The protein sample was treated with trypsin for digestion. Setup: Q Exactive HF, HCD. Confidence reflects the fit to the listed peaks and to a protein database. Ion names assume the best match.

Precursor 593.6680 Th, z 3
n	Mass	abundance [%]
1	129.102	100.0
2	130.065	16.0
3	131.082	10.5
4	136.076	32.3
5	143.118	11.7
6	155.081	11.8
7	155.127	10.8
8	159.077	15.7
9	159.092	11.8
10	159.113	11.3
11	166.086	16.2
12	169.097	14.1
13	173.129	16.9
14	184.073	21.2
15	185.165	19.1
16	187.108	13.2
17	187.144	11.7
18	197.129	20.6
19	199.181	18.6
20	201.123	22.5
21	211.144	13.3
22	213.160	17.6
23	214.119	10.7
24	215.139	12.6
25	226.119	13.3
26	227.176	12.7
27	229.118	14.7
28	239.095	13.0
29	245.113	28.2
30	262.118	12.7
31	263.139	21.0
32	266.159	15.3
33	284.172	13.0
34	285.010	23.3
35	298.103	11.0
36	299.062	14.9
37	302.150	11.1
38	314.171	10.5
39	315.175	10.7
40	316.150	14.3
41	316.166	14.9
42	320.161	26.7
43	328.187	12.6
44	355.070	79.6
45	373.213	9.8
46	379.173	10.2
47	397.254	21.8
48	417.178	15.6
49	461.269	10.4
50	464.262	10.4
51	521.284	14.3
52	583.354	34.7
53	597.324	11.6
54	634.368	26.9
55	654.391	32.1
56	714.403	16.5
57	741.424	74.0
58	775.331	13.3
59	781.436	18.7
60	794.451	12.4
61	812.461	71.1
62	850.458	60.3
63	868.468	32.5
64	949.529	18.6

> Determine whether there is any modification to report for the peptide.
The answer is yes: a heavy SILAC label on K17.

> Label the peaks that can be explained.
mz,ion
155.127,y1 +K[Label:13C(6)15N(2)]
284.172,y2 +E
397.254,y3 +I
583.354,y5 +SV
654.391,y6 +A
741.424,y7 +S
812.461,y8 +A
214.119,b2 +VN
464.262,b4 +IH
521.284,b5 +G
634.368,b6 +I
781.436,b7 +F
868.468,b8 +S
266.159,y2-H2O
794.451,y8-H2O
850.458,b8-H2O
949.529,b9-H2O

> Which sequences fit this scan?
VNIHGIFSVASASVIEK[Label:13C(6)15N(2)]
Probability: 99%

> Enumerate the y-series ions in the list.
y1, y2, y3, y5, y6, y7 and y8.

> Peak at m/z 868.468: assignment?
What appears at m/z 868.468 is b8, namely the first 8 residues (VNIHGIFS), charge 1+.